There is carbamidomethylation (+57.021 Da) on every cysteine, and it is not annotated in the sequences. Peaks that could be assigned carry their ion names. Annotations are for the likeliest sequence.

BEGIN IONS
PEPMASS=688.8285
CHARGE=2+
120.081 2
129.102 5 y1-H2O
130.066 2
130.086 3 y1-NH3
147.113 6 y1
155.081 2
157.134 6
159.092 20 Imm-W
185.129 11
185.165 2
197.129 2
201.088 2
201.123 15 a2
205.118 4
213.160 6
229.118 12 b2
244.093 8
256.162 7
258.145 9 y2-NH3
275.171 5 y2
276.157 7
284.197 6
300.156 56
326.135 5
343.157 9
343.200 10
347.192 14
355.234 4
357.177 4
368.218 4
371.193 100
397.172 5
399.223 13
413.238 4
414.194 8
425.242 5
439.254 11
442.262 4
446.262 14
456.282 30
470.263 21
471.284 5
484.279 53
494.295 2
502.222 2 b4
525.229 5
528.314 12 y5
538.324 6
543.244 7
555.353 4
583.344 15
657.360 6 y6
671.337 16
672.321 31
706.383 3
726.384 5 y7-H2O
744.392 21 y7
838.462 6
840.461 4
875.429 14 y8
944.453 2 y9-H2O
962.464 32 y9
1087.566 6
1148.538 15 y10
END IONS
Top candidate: VEWSMSEGPVQK - high, 99%
Formula: C60H93N15O20S
Calculated monoisotopic mass: 1375.6442 Da
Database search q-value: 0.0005
Protein: non-specific serine/threonine protein kinase (LOC113504773, A0A7E5WQI7)
Residues: 637-648
Species: Trichoplusia ni
Observed mass: 1375.642 Da
Order not fixed by the main ion series: V1-E2, G8-V10

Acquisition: Species listed for the study: Spodoptera frugiperda and Trichoplusia ni. Conditions of this sample: strain: High Five; material: cells; extract: tryptic peptides, high pH reversed-phase prefractionated; method: MaxQuant Andromeda peak list, HCD FTMS. The protease here was trypsin. Charge deconvolution was applied to those fragments whose charge was readable.